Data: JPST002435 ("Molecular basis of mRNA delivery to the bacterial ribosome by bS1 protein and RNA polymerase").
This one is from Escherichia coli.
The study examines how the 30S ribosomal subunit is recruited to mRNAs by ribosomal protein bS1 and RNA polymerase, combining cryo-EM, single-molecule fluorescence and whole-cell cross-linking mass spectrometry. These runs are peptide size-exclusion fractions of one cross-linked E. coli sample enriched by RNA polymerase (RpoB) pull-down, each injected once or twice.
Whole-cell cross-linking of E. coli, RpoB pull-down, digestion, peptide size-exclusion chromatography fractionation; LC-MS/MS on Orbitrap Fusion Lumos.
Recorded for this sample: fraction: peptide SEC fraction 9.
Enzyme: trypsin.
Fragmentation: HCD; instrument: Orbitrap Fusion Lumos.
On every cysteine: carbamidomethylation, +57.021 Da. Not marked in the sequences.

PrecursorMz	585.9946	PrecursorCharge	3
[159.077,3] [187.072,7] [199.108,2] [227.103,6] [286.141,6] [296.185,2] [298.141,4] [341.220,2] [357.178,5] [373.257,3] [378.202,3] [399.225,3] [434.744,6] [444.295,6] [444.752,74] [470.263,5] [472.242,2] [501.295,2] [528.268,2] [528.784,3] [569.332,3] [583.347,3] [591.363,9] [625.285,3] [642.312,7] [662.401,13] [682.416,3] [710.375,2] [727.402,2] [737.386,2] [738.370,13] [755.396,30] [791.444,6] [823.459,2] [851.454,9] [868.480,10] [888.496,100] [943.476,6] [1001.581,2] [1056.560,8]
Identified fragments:
373.257  y3 +VVR
444.295  y4 +A
591.363  y5 +F
296.185  y5++
662.401  y6 +A
791.444  y7 +E
888.496  y8 +P
444.752  y8++
1001.581  y9 +I
501.295  y9++
187.072  b2 +GE
286.141  b3 +V
399.225  b4 +L
528.268  b5 +E
642.312  b6 +N
755.396  b7 +L
868.480  b8 +I
727.402  y13-NH3++
625.285  b6-NH3
737.386  b7-H2O
738.370  b7-NH3
851.454  b8-NH3
159.077  a2
199.108  int(PE-CO)
227.103  int(PE)
298.141  int(PEA)
341.220  int(NLI)
357.178  int(LEN)
470.263  int(LENL)
Peptide call: GEVLENLIPEAFAVVR 0.99
Elemental formula: C80H130N20O24
Calculated monoisotopic mass: 1754.9567 Da
Precursor mass error: +3.0 ppm
Share of listed intensity explained: 89%
Bonds covered: 12 of 15
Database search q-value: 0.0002
Precursor neutral mass: 1754.962 Da
Order not shown by the fragments: G1-E2, V14-R16